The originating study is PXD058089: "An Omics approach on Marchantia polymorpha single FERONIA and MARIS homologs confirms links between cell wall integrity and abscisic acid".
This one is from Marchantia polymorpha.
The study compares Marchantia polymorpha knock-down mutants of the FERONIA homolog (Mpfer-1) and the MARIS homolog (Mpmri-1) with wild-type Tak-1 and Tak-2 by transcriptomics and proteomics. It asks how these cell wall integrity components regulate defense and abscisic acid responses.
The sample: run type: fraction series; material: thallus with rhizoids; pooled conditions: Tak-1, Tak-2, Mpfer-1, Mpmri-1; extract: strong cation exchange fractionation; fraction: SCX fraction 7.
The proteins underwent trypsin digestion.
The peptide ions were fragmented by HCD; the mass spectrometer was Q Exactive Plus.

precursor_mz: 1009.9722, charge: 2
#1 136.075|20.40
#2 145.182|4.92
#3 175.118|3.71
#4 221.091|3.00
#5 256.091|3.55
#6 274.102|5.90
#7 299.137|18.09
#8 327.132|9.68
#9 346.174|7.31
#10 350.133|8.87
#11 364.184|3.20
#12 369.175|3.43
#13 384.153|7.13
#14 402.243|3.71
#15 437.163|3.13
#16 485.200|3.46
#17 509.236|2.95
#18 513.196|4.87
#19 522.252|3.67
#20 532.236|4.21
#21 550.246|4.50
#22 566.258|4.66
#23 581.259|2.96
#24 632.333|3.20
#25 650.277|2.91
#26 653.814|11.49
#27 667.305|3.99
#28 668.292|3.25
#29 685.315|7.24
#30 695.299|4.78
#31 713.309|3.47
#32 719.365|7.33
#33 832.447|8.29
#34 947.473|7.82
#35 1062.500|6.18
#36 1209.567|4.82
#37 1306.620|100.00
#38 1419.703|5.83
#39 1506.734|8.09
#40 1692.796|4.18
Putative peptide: YYGESLPFDDLSTENLR [99%]
Precursor error: +1.5 ppm | Organism: Marchantia polymorpha | Order not shown by the fragments: T13-E14, N15-L16
Assignments: 136.08 (imm Y) | 175.12 (y1) | 221.09 (int. YG) | 256.09 (int. GES-H2O) | 274.10 (int. GES) | 299.14 (a2) | 327.13 (b2) | 350.13 (int. YGE) | 384.15 (b3) | 402.24 (y3) | 437.16 (int. YGES) | 485.20 (a4) | 513.20 (b4) | 632.33 (y5) | 653.81 (y11 2+) | 685.32 (a6) | 695.30 (b6-H2O) | 713.31 (b6) | 719.37 (y6) | 832.45 (y7) | 947.47 (y8) | 1062.50 (y9) | 1209.57 (y10) | 1306.62 (y11) | 1419.70 (y12) | 1506.73 (y13) | 1692.80 (y15)